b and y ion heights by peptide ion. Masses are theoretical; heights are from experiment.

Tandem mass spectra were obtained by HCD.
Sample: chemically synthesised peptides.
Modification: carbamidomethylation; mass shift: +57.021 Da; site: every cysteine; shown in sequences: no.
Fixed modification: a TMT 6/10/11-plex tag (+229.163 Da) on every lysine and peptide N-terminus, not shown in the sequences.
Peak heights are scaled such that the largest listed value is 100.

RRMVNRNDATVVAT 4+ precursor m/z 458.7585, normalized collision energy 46
<pre>
    120.066(74.0%) [y1]
    191.103(14.0%) [y2]
    271.690(3.0%) [b2++]
    348.213(4.0%) [b6+++]
    386.228(7.0%) [b7+++]
    386.271(5.0%) [b1]
    386.744(2.0%) [b4++]
    424.570(100.0%) [b8+++]
    443.766(3.0%) [b5++]
    448.249(11.0%) [b9+++]
    481.932(11.0%) [b10+++]
    514.954(2.0%) [b11+++]
    521.816(3.0%) [b6++]
    578.838(6.0%) [b7++]
    636.351(9.0%) [b8++]
    671.870(4.0%) [b9++]
    722.394(3.0%) [b10++]
</pre>

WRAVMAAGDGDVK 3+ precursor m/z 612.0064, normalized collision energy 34
<pre>
    238.176(1.0%) [y2++]
    286.679(5.0%) [b2++]
    322.198(2.0%) [b3++]
    371.732(4.0%) [b4++]
    376.276(46.0%) [y1]
    437.252(12.0%) [b5++]
    445.743(1.0%) [y7++]
    472.771(18.0%) [b6++]
    475.344(53.0%) [y2]
    508.289(21.0%) [b7++]
    536.800(13.0%) [b8++]
    572.351(2.0%) [b2]
    590.371(12.0%) [y3]
    594.313(100.0%) [b9++]
    622.824(7.0%) [b10++]
    631.834(2.0%) [y11++]
    647.393(43.0%) [y4]
    680.337(54.0%) [b11++]
    729.872(5.0%) [b12++]
    742.456(2.0%) [b4]
    762.419(7.0%) [y5]
    819.441(14.0%) [y6]
    873.497(3.0%) [b5]
    890.478(7.0%) [y7]
    944.534(4.0%) [b6]
    961.515(4.0%) [y8]
    1015.571(2.0%) [b7]
    1092.556(1.0%) [y9]
    1187.619(1.0%) [b9]
    1359.668(3.0%) [b11]
</pre>

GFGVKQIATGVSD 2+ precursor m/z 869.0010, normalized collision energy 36
<pre>
    134.045(1.0%) [y1]
    221.077(11.0%) [y2]
    287.192(10.0%) [b1]
    434.260(8.0%) [b2]
    478.214(2.0%) [y5]
    491.282(6.0%) [b3]
    538.337(59.0%) [b6++]
    549.251(1.0%) [y6]
    590.350(9.0%) [b4]
    594.879(68.0%) [b7++]
    630.397(68.0%) [b8++]
    680.921(53.0%) [b9++]
    709.432(100.0%) [b10++]
    758.966(49.0%) [b11++]
    802.482(23.0%) [b12++]
    947.608(3.0%) [b5]
    1075.666(7.0%) [b6]
    1147.652(3.0%) [y9]
    1188.750(5.0%) [b7]
    1259.788(4.0%) [b8]
    1303.742(2.0%) [y11]
</pre>

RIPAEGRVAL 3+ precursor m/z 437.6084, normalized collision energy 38
<pre>
    132.102(44.1%) [y1]
    193.639(100.0%) [b1++]
    203.139(22.0%) [y2]
    250.181(5.1%) [b2++]
    298.708(6.8%) [b3++]
    334.226(13.6%) [b4++]
    386.271(22.0%) [b1]
    398.748(28.8%) [b5++]
    406.735(15.3%) [y8++]
    427.258(18.6%) [b6++]
    499.355(5.1%) [b2]
    515.330(78.0%) [y5]
    644.373(76.3%) [y6]
    715.410(69.5%) [y7]
    812.462(61.0%) [y8]
    853.509(5.1%) [b6]
    925.547(8.5%) [y9]
</pre>

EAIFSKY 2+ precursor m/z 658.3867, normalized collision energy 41
<pre>
    182.081(4.0%) [y1]
    359.213(71.0%) [b1]
    430.250(100.0%) [b2]
    539.339(25.0%) [y2]
    543.334(75.0%) [b3]
    567.850(9.0%) [b6++]
    626.371(39.0%) [y3]
    690.402(41.0%) [b4]
    773.440(43.0%) [y4]
    777.434(18.0%) [b5]
    886.524(18.0%) [y5]
    957.561(20.0%) [y6]
</pre>

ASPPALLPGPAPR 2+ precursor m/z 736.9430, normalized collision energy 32
<pre>
    175.119(6.7%) [y1]
    272.172(6.7%) [y2]
    301.207(57.3%) [b1]
    388.239(87.6%) [b2]
    440.262(5.6%) [y4]
    485.292(3.4%) [b3]
    494.801(2.2%) [y10++]
    497.283(2.2%) [y5]
    543.327(38.2%) [y11++]
    594.336(36.0%) [y6]
    653.382(10.1%) [b5]
    707.420(10.1%) [y7]
    766.466(29.2%) [b6]
    820.504(5.6%) [y8]
    879.550(49.4%) [b7]
    891.541(3.4%) [y9]
    988.594(28.1%) [y10]
    1033.624(6.7%) [b9]
    1085.647(100.0%) [y11]
    1172.679(55.1%) [y12]
    1201.714(4.5%) [b11]
</pre>

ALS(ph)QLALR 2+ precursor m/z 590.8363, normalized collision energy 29
<pre>
    175.119(100.0%) [y1]
    288.203(46.0%) [y2]
    301.207(36.0%) [b1]
    359.240(70.0%) [y3]
    414.291(24.0%) [b2]
    472.324(33.0%) [y4]
    600.383(93.0%) [y5]
    822.432(20.0%) [b5]
    893.469(40.0%) [b6]
    1006.554(25.0%) [b7]
</pre>

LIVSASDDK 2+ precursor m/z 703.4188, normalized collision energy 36
<pre>
    343.254(100.0%) [b1]
    376.276(80.0%) [y1]
    456.338(77.0%) [b2]
    491.303(45.0%) [y2]
    555.407(41.0%) [b3]
    606.330(8.0%) [y3]
    642.439(22.0%) [b4]
    693.362(19.0%) [y4]
    713.476(12.0%) [b5]
    764.399(18.0%) [y5]
    800.508(5.0%) [b6]
    851.431(48.0%) [y6]
    915.535(19.0%) [b7]
    950.499(44.0%) [y7]
    1030.562(25.0%) [b8]
    1063.583(33.0%) [y8]
</pre>

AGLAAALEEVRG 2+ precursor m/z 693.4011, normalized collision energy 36
<pre>
    232.140(8.0%) [y2]
    301.207(35.0%) [b1]
    331.209(100.0%) [y3]
    358.229(35.0%) [b2]
    460.251(25.0%) [y4]
    471.313(40.0%) [b3]
    542.350(28.0%) [b4]
    589.294(3.0%) [y5]
    613.387(37.0%) [b5]
    684.424(57.0%) [b6]
    702.378(4.0%) [y6]
    773.415(10.0%) [y7]
    797.508(23.0%) [b7]
    844.452(12.0%) [y8]
    915.489(12.0%) [y9]
    926.551(18.0%) [b8]
    1028.573(8.0%) [y10]
    1055.593(13.0%) [b9]
    1085.595(10.0%) [y11]
    1154.662(4.0%) [b10]
</pre>

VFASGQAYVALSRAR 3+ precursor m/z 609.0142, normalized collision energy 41
<pre>
    175.119(86.0%) [y1]
    246.156(22.0%) [y2]
    301.690(6.0%) [y5++]
    329.239(54.0%) [b1]
    386.743(13.0%) [y7++]
    402.257(5.0%) [y3]
    468.275(17.0%) [y8++]
    476.307(53.0%) [b2]
    489.289(13.0%) [y4]
    503.793(9.0%) [y9++]
    547.344(85.0%) [b3]
    567.823(3.0%) [y10++]
    596.333(7.0%) [y11++]
    602.373(21.0%) [y5]
    634.376(77.0%) [b4]
    639.849(13.0%) [y12++]
    673.410(49.0%) [y6]
    675.368(15.0%) [y13++]
    691.398(67.0%) [b5]
    748.902(28.0%) [y14++]
    772.479(29.0%) [y7]
    790.443(10.0%) [b13++]
    819.456(100.0%) [b6]
    890.493(79.0%) [b7]
    935.542(17.0%) [y8]
    1006.579(14.0%) [y9]
    1053.557(18.0%) [b8]
    1152.625(3.0%) [b9]
    1223.662(4.0%) [b10]
    1278.691(6.0%) [y12]
</pre>